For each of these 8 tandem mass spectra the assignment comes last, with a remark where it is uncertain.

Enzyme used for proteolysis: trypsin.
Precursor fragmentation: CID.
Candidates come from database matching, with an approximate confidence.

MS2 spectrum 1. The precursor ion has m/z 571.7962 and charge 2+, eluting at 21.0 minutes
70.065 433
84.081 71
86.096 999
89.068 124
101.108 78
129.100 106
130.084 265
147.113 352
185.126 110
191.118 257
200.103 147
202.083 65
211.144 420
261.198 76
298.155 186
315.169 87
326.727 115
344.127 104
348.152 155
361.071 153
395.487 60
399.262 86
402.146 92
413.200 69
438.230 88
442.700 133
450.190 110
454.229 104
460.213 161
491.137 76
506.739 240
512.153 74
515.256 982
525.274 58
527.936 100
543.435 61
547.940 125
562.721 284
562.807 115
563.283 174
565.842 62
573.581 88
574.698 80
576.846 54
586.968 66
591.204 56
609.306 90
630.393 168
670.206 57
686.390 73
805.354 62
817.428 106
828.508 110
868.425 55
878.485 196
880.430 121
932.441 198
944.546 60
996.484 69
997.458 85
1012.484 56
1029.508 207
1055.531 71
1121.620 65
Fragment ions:
ion	m/z
y1	147.113
y3	438.230
y8	1029.508
y8^2	515.256
b2	211.144
b3	348.152
b7	868.425
b8	996.484
y1-H2O	129.100
y1-NH3	130.084
y8-NH3	1012.484
y8-NH3^2	506.739
precursor-NH3^2	563.283
immonium P	70.065
immonium K-NH3	84.081
immonium L/I	86.096
immonium K	101.108
Plausible peptides:
1. LPDMILYQK with a sodium ion in place of a proton (+21.982 Da); the site is not settled - probable, 90%

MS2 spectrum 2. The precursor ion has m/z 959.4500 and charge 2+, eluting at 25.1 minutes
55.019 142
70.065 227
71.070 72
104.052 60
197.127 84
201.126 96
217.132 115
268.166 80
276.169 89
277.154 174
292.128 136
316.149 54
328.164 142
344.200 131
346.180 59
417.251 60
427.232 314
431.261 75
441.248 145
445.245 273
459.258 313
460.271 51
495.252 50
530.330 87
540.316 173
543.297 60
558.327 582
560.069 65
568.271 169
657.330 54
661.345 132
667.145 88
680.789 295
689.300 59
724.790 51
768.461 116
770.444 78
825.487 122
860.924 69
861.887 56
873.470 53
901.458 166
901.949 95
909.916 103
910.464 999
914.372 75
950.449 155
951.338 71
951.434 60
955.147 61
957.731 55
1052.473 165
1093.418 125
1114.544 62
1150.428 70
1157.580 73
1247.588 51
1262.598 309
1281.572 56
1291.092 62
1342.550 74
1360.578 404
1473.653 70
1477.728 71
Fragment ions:
ion	m/z
y2	276.169
y4	568.271
y9	1093.418
y10	1150.428
y12	1360.578
y12^2	680.789
y13	1473.653
y16^2	909.916
b2	197.127
b3	344.200
b4	445.245
b5	558.327
b7	768.461
b8	825.487
y10-H3PO4	1052.473
y12-H3PO4	1262.598
y12-H2O	1342.550
y16-H3PO4^2	860.924
b4-H2O	427.232
b5-H2O	540.316
a4	417.251
a5	530.330
precursor-H3PO4^2	910.464
precursor-H2O^2	950.449
internal PLG	268.166
internal PFTL	459.258
immonium P	70.065
Plausible peptides:
1. VPFTLPLGPSSSS[Phospho]YETR - outside chance, 35%
2. VPFTLPLGPSS[Phospho]SSYETR - outside chance, 25%
3. VPFTLPLGPSSS[Phospho]SYETR - outside chance, 20%
4. VPFTLPLGPS[Phospho]SSSYETR - outside chance, 15%
The site of the modification is ambiguous.

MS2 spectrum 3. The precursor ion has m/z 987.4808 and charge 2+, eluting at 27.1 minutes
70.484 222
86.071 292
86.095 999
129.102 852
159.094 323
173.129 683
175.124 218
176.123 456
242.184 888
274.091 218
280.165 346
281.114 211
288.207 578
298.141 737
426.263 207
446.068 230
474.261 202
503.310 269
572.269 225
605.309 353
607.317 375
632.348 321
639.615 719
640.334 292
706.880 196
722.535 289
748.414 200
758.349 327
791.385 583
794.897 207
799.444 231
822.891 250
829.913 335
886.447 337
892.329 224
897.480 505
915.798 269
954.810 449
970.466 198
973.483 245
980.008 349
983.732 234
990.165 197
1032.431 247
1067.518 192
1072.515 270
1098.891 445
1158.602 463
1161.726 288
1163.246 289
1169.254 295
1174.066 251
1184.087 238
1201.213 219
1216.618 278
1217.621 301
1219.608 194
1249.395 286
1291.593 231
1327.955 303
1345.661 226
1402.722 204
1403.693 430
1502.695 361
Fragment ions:
ion	m/z
y2	288.207
y5	605.309
y6	791.385
y10	1216.618
y14^2	829.913
y15^2	886.447
b6	572.269
b7	758.349
b3-H2O	298.141
immonium L/I	86.095
immonium W	159.094
y10+i	1217.621
Plausible peptides:
1. N[Deamidated]SIAGQWTQPVWMGELR - favoured, 70%
2. another sequence or form - outside chance, 30%

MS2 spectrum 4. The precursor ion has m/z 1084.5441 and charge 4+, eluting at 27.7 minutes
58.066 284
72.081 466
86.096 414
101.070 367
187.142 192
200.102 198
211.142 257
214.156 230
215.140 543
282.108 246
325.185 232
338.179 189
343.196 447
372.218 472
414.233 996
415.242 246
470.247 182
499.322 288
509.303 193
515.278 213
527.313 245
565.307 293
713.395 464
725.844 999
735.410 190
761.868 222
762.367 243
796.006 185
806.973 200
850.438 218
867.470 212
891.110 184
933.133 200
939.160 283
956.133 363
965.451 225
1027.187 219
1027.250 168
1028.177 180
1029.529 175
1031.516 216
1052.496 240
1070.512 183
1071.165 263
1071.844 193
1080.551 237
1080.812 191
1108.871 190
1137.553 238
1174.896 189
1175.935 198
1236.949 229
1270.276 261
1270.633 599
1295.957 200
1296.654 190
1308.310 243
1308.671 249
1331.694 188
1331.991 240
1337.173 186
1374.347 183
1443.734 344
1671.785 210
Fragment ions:
ion	m/z
y2	338.179
y4	565.307
y6	735.410
y7	850.438
y8	965.451
y9	1052.496
y13^2	725.844
y29^3	1070.512
y32^3	1174.896
y35^3	1270.276
y38^3	1374.347
b2	215.140
b3	343.196
b4	414.233
b5	527.313
b3-H2O	325.185
b5-H2O	509.303
a2	187.142
a5	499.322
immonium V	72.081
immonium L/I	86.096
immonium Q	101.070
Plausible peptides:
1. LTQALTGQLSIPIKFEYSN[Deamidated]GHVGNLMAPDSVSDDGLNIYR - uncertain, 45%
2. LTQALTGQLSIPIKFEYSNGHVGNLMAPDSVSDDGLNIYR isolated at M+1 - outside chance, 20%
3. LTQALTGQLSIPIKFEYSNGHVGN[Deamidated]LMAPDSVSDDGLNIYR - outside chance, 10%
4. LTQALTGQ[Deamidated]LSIPIKFEYSNGHVGNLMAPDSVSDDGLNIYR - outside chance, 5%
5. another sequence or form - outside chance, 20%

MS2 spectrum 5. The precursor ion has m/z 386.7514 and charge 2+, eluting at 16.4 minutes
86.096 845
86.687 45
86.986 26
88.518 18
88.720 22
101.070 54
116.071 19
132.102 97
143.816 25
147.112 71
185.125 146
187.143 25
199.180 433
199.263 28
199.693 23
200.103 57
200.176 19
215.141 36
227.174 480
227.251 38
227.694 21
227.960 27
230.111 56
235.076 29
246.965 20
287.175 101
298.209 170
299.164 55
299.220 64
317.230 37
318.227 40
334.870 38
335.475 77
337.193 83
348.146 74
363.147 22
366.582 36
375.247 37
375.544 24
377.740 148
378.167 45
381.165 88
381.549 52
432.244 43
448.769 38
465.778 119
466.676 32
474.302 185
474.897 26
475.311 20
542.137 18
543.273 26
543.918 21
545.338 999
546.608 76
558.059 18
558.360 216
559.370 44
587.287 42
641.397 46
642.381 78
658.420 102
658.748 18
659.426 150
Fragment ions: no ion series assigned
Plausible peptides: none found

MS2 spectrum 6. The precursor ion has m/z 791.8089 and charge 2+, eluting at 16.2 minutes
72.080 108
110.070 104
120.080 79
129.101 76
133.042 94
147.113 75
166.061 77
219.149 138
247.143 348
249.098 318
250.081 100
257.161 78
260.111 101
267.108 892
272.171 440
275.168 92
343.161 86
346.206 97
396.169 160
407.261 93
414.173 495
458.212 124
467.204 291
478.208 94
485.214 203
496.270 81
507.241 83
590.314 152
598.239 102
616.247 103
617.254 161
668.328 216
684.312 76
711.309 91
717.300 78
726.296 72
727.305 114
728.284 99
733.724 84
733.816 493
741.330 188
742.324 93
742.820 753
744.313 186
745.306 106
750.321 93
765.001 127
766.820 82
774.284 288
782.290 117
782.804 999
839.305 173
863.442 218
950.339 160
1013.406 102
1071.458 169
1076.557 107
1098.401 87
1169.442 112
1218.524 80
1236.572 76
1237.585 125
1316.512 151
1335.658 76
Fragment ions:
ion	m/z
y2	272.171
y6	782.290
y7	839.305
y9	1098.401
y10	1169.442
y11	1316.512
y12^2	727.305
b2	267.108
b3	414.173
b4	485.214
b5	616.247
b6	744.313
b9	1013.406
y6-H3PO4	684.312
y7-H3PO4	741.330
y8-NH3	950.339
y10-H3PO4	1071.458
y11-H3PO4	1218.524
b2-H2O	249.098
b3-H2O	396.169
b4-H2O	467.204
b5-H2O	598.239
b6-H2O	726.296
precursor-H3PO4^2	742.820
precursor-H2O^2	782.804
internal FAMQ	478.208
immonium H	110.070
immonium F	120.080
Plausible peptides:
1. EHFAMQGPDS[Phospho]MPR - probable, 90%
Formula: C63H96N19O23PS2
Mass error: -4.6 ppm
Cleavages seen: 9 of 12
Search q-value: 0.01

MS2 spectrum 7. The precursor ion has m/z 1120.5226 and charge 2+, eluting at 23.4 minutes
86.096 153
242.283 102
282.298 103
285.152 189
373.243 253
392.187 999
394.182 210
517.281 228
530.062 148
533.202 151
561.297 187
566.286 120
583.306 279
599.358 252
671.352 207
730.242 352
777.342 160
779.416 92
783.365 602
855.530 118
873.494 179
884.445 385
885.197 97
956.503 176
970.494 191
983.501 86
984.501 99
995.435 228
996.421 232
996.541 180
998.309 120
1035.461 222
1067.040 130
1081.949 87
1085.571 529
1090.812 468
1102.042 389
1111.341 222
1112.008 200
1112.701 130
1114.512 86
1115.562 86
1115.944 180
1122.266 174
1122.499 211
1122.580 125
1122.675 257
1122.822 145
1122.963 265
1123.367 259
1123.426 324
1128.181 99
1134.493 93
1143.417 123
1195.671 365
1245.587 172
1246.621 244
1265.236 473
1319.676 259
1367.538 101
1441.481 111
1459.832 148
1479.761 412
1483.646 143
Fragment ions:
ion	m/z
y7	873.494
y9	1085.571
y10	1245.587
y17^2	1035.461
b3	285.152
b5	561.297
b9	995.435
b12	1367.538
y8-H2O	970.494
precursor-NH3^2	1112.008
immonium L/I	86.096
Plausible peptides:
1. IGNIYAPEDC[Carbamidomethyl]PDLC[Carbamidomethyl]VNIVR and a sodium ion in place of a proton (+21.982 Da), position not fixed by the fragments - uncertain, 40%
2. another sequence or form - uncertain, 60%

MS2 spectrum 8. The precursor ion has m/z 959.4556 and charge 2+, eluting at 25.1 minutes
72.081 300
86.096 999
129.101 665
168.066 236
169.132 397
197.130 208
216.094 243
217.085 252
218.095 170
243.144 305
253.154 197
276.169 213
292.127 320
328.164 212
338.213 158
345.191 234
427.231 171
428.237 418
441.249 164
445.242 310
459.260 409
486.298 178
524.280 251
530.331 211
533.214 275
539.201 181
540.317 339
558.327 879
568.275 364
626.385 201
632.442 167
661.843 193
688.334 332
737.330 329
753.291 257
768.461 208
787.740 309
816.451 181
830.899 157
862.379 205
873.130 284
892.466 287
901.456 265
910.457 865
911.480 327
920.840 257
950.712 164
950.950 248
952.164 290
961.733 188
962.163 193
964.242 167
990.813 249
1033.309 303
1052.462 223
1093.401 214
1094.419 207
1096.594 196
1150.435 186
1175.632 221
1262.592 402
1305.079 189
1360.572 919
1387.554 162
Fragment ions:
ion	m/z
y2	276.169
y4	568.275
y9	1093.401
y10	1150.435
y12	1360.572
y13^2	737.330
b2	197.130
b4	445.242
b5	558.327
b7	768.461
b11	1096.594
y10-H3PO4	1052.462
y12-H3PO4	1262.592
y13-H3PO4^2	688.334
b4-H2O	427.231
b5-H2O	540.317
a2	169.132
a5	530.331
precursor-H3PO4^2	910.457
precursor-NH3^2	950.950
internal PFTL	459.260
immonium V	72.081
immonium L/I	86.096
Plausible peptides:
1. VPFTLPLGPSSSS[Phospho]YETR - uncertain, 40%
2. VPFTLPLGPSS[Phospho]SSYETR - outside chance, 20%
3. VPFTLPLGPSSS[Phospho]SYETR - outside chance, 20%
4. VPFTLPLGPS[Phospho]SSSYETR - outside chance, 15%
The site of the modification is ambiguous.